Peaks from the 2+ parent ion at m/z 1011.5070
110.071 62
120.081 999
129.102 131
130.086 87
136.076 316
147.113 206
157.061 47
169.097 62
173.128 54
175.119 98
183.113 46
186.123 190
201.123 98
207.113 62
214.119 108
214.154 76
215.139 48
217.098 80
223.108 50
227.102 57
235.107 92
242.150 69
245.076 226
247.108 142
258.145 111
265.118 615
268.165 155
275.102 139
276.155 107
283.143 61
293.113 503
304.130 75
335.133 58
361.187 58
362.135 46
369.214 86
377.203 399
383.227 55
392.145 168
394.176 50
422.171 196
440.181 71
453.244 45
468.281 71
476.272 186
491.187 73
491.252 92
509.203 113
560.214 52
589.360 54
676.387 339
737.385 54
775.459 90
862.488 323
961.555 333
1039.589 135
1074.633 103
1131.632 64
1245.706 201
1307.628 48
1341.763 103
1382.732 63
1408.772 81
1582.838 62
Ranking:
  EYFSSYGNIVSVSLVTEK: 0.99
Chemical formula: C92H140N20O31
Precursor error: +0.1 ppm
Backbone bonds with an ion: 14 of 17
Precursor neutral mass: 2020.999 Da
Peak assignments: imm F at 120.081, a2 at 265.118, b2 at 293.113, y3 at 377.203, y6 at 676.387, y9 at 961.555, y8 at 862.488, imm Y at 136.076, y1 at 147.113, y12 at 1245.706, b3-H2O at 422.171, y4 at 476.272, b2-H2O at 275.102, y1-H2O at 129.102, b4-H2O at 509.203, y2-H2O at 258.145, y2 at 276.155, y10 at 1074.633, internal SL at 201.123, internal FS at 235.107, y7 at 775.459, y1-NH3 at 130.086, y13 at 1408.772, internal FS-H2O at 217.098, b3 at 440.181, internal FS-CO at 207.113, y15 at 1582.838, internal YGN at 335.133, y5 at 589.360, internal SL-CO at 173.128, internal SL-H2O at 183.113

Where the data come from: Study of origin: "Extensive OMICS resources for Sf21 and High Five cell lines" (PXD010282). The study's record names Spodoptera frugiperda and Trichoplusia ni. Proteolysis was carried out with trypsin. Peaks come from MaxQuant's processed lists, in which most multiply charged fragments are given as 1+.